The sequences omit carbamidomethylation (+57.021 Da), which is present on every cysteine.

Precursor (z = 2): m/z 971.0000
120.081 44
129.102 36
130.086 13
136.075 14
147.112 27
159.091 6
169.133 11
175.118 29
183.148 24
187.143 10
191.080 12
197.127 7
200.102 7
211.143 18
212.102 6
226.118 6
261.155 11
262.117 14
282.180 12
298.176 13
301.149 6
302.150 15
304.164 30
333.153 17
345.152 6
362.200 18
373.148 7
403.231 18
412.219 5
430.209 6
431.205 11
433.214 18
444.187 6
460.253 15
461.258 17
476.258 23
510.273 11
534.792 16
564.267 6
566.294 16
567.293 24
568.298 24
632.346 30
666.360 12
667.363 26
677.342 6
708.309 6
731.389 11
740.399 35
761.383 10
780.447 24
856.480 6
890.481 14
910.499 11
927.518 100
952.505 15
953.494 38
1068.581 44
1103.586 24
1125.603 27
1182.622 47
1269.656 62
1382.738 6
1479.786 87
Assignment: AQGGFPLSGGPPLEGVGPFR as its M+1 isotope (0.90)
PTMs: none
Molecular formula: C89H134N24O25
Theoretical neutral mass: 1938.9952 Da
Cleavages seen: 11 of 19
Protein: Ubiquitin carboxyl-terminal hydrolase 42 (USP42, Q9H9J4)
Residues: 1273-1292
Observed mass: 1939.985 Da (M+1 peak)
Stretches of unproven order: A1-Q2, G3-F5, P11-L13, G15-V16, G17-F19
Fragment ions:
120.081 44 = imm F
129.102 36 = none
130.086 13 = none
136.075 14 = none
147.112 27 = none
159.091 6 = none
169.133 11 = none
175.118 29 = y1
183.148 24 = none
187.143 10 = none
191.080 12 = none
197.127 7 = none
200.102 7 = b2
211.143 18 = none
212.102 6 = int. GGP
226.118 6 = none
261.155 11 = none
262.117 14 = int. GGF
282.180 12 = none
298.176 13 = int. PLS
301.149 6 = none
302.150 15 = int. GFP
304.164 30 = none
333.153 17 = none
345.152 6 = none
362.200 18 = none
373.148 7 = none
403.231 18 = none
412.219 5 = int. PLSGG
430.209 6 = none
431.205 11 = none
433.214 18 = none
444.187 6 = b5-NH3
460.253 15 = none
461.258 17 = none
476.258 23 = y4
510.273 11 = none
534.792 16 = y10^2
564.267 6 = none
566.294 16 = none
567.293 24 = none
568.298 24 = none
632.346 30 = y6
666.360 12 = none
667.363 26 = none
677.342 6 = none
708.309 6 = none
731.389 11 = y15-H2O^2
740.399 35 = y15^2
761.383 10 = y7
780.447 24 = none
856.480 6 = none
890.481 14 = none
910.499 11 = none
927.518 100 = none
952.505 15 = none
953.494 38 = none
1068.581 44 = y10
1103.586 24 = none
1125.603 27 = y11
1182.622 47 = y12
1269.656 62 = y13
1382.738 6 = y14
1479.786 87 = y15

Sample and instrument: Origin (species): Homo sapiens. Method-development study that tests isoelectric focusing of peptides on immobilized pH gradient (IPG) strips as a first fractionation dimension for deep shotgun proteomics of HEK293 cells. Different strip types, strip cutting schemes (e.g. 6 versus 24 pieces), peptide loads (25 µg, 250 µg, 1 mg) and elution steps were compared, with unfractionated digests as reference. Protease for the digest: trypsin. Dissociation method: HCD.